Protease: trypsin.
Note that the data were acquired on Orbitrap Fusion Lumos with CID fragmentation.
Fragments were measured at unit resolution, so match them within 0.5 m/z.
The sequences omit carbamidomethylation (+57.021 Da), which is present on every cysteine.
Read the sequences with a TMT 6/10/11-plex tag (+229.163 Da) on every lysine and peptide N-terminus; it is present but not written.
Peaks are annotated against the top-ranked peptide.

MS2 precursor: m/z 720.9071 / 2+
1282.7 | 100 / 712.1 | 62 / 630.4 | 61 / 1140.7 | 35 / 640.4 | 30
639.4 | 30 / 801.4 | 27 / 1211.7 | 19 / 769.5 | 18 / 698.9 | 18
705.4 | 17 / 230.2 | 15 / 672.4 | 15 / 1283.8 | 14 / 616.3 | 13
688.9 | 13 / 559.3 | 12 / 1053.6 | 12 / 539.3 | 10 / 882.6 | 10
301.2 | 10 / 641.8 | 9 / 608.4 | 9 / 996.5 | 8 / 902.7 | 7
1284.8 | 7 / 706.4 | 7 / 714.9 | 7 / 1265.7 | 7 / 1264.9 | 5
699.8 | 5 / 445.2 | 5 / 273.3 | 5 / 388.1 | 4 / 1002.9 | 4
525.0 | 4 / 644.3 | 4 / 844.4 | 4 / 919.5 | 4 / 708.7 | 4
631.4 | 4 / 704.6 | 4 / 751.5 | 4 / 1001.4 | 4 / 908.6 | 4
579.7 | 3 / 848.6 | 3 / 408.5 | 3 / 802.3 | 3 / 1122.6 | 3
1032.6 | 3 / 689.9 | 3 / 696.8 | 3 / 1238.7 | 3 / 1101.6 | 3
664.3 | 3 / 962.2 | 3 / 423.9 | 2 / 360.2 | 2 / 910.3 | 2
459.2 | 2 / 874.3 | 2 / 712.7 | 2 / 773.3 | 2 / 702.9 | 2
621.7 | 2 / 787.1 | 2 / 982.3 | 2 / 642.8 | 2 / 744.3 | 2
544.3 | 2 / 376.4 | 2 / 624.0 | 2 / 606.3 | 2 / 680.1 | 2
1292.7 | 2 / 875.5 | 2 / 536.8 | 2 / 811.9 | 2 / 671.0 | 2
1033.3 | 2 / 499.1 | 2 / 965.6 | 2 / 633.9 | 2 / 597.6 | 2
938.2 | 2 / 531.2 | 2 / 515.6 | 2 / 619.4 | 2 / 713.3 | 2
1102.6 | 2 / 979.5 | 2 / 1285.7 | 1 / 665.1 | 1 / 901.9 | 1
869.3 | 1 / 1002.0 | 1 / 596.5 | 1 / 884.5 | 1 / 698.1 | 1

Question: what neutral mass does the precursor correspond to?
1439.800 Da. Working: subtract the proton mass 1.00728 from the m/z, then multiply by 2.

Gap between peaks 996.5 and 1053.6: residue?
The separation is 57.1, consistent with glycine (G) at residue mass 57.0.

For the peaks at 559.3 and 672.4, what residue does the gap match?
Difference 113.1, in line with leucine or isoleucine (L/I) (residue mass 113.1).

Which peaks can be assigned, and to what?
y2 +KY 539.3; y3 +T 640.4; y4 +E 769.5; y5 +L 882.6; y6 +N 996.5; y7 +G 1053.6; y8 +S 1140.7; b1 +A 301.2; b2 +S 388.1; b3 +G 445.2; b4 +N 559.3; b5 +L 672.4; b6 +E 801.4; b8++ +TK 630.4; y4-H2O 751.5; y8-H2O 1122.6; a1 273.3; a2 360.2; p-H2O++ 712.1; b6 iso1 802.3

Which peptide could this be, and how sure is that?
* ASGNLETKY (0.99)

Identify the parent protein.
Non-selective voltage-gated ion channel VDAC3 (Vdac3, Q9R1Z0), residues 54 to 62.

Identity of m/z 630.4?
Peak at m/z 630.4, assigned b8++: the first 8 residues (ASGNLETK), charge 2+.

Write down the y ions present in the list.
y2, y3, y4, y5, y6, y7 and y8.

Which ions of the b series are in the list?
b1, b2, b3, b4, b5, b6 and b8.